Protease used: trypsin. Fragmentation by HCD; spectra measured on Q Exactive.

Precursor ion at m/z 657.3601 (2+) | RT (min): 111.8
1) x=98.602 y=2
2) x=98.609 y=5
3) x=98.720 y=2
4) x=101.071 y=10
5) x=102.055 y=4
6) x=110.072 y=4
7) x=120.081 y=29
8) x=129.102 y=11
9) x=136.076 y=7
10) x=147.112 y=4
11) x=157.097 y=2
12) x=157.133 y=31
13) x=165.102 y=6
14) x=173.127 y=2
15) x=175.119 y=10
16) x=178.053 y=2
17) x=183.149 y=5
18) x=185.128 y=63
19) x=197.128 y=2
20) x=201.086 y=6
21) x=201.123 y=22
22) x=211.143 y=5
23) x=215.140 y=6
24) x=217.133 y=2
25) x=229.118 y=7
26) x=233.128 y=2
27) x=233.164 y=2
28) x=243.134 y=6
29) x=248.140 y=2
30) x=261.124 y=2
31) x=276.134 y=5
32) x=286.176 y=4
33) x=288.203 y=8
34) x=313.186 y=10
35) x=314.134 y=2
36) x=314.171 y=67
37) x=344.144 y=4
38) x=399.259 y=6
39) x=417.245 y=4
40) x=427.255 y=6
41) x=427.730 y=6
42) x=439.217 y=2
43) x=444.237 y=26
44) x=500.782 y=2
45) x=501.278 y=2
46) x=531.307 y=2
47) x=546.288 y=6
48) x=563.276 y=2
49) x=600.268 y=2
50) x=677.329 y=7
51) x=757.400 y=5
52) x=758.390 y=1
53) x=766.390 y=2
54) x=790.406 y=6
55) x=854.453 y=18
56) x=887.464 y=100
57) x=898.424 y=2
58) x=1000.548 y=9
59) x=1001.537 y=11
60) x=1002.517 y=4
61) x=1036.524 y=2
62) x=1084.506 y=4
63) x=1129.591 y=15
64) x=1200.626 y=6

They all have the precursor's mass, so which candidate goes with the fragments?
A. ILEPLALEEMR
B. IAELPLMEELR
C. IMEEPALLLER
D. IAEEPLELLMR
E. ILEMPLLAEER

The answer is B. Matched b and y fragment ions: 3 for A, 15 for B, 4 for C, 7 for D and 2 for E.

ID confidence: confident
Peak assignments: 102.055: Imm-E | 157.133: a2 | 175.119: y1 | 183.149: int(LP-CO) | 185.128: b2 | 201.086: int(AE) | 211.143: int(LP) | 215.140: int(EL-CO) | 243.134: int(EL) | 286.176: a3 | 288.203: y2 | 314.171: b3 | 399.259: a4 | 417.245: y3 | 427.255: b4 | 444.237: y7(2+) | 500.782: y8(2+) | 546.288: y4 | 600.268: int(PLMEE) | 677.329: y5 | 790.406: y6 | 887.464: y7 | 1000.548: y8 | 1129.591: y9 | 1200.626: y10